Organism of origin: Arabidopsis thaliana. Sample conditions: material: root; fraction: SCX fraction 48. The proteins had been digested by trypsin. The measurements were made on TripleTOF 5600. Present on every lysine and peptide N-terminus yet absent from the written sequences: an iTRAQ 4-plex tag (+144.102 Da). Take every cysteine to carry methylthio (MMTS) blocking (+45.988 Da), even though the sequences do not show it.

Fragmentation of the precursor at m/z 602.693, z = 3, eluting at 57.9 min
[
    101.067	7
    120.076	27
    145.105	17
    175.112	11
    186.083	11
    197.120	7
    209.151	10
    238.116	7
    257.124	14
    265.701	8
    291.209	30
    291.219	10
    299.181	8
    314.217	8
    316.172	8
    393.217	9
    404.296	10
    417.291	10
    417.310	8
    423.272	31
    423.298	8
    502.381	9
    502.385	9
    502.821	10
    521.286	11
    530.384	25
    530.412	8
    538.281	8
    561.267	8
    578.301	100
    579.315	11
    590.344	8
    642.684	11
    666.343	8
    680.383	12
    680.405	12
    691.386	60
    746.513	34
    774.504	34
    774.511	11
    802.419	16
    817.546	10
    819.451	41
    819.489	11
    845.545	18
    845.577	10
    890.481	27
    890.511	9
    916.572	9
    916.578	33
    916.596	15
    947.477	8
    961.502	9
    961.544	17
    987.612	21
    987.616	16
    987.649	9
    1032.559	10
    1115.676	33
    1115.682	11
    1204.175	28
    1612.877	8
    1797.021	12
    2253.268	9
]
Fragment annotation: {"393.22": "y3", "521.29": "y4", "578.30": "y5", "691.39": "y6", "819.45": "y7", "890.48": "y8", "1032.56": "y10", "417.31": "b1", "530.38": "b2", "265.70": "b2 2+", "774.51": "b4", "845.55": "b5", "423.27": "b5 2+", "916.58": "b6", "987.62": "b7", "1115.68": "b8", "561.27": "y5-NH3", "802.42": "y7-NH3", "746.51": "a4", "817.55": "a5", "257.12": "int(GQA)"}
Rank 1: KLPFAAAQIGQAFR
Match probability: 99%
Mods: only the fixed ones; Chemical formula: C79[13C]6H136N22[15N]2O19; Stretches of unproven order: P3-F4, A12-R14